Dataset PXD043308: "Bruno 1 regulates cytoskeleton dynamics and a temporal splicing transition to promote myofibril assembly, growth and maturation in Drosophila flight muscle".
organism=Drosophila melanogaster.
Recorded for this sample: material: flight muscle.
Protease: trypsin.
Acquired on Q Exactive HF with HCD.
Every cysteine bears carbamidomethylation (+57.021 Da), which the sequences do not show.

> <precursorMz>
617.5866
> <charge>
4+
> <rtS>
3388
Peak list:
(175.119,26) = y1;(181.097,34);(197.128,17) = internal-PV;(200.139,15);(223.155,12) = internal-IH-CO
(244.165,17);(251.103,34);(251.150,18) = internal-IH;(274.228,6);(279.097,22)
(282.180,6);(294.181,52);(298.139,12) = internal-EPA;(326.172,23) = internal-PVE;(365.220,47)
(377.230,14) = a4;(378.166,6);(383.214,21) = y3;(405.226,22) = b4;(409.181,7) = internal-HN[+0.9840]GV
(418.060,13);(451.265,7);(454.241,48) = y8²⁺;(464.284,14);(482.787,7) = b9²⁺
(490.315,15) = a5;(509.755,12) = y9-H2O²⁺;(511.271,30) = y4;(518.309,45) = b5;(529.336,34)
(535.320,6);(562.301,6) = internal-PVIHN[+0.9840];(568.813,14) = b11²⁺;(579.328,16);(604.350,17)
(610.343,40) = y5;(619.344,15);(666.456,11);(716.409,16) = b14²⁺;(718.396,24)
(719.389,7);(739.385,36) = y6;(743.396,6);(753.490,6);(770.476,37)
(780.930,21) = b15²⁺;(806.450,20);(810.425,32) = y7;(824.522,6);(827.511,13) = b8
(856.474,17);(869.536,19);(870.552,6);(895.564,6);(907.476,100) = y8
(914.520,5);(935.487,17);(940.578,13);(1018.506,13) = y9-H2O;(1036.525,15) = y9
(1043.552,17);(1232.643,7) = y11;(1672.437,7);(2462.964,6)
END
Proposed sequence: GPIHIPVIHN[+0.9840]GVPVEPAEVQHAR
Estimated confidence: high
Modifications: deamidation on N10; Matched intensity: 52%; Protein match: Cuticular protein 92F (Cpr92F, Q9VDJ8); Protein's organism: Drosophila melanogaster; Neutral mass: 2466.317 Da